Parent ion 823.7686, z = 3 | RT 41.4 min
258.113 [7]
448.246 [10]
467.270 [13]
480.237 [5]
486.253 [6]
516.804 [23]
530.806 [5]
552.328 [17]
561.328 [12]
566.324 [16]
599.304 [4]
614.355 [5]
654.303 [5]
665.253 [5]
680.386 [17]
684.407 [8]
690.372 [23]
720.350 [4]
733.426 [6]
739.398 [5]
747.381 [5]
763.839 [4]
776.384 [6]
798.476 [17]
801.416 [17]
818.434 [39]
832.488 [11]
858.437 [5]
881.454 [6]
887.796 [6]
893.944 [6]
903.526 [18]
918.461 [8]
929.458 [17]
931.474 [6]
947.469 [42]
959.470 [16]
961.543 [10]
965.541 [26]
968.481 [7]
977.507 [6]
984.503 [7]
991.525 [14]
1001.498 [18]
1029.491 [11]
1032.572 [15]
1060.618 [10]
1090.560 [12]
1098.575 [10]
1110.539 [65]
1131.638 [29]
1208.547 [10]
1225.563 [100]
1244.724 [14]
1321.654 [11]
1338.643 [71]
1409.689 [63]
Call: DIKEKLAYVALDYEQELETAK
Estimated confidence: very strong
Formula: C111H177N25O38 | Calculated monoisotopic mass: 2468.2686 Da | Precursor error: +6.2 ppm | Cleavages seen: 13 of 20 | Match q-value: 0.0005 | Stretches of unproven order: D1-E4, L6-A7, E18-K21
Matched peaks:
448.246  y4
486.253  b4
530.806  b9++
561.328  y5
566.324  b10++
614.355  b5
680.386  b12++
690.372  y6
798.476  b7
801.416  y7-NH3
818.434  y7
881.454  b15-H2O++
929.458  y8-H2O
947.469  y8
961.543  b8
1060.618  b9
1110.539  y9
1131.638  b10
1208.547  y10-NH3
1225.563  y10
1244.724  b11
1338.643  y11
1409.689  y12

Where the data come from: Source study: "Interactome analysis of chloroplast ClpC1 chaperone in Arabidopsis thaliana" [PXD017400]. The biological material was derived from Arabidopsis thaliana. Sample details: material: rosette leaf, StrepTactin affinity eluate. Enzymatic digestion was performed using trypsin. Note that the instrument was Q Exactive.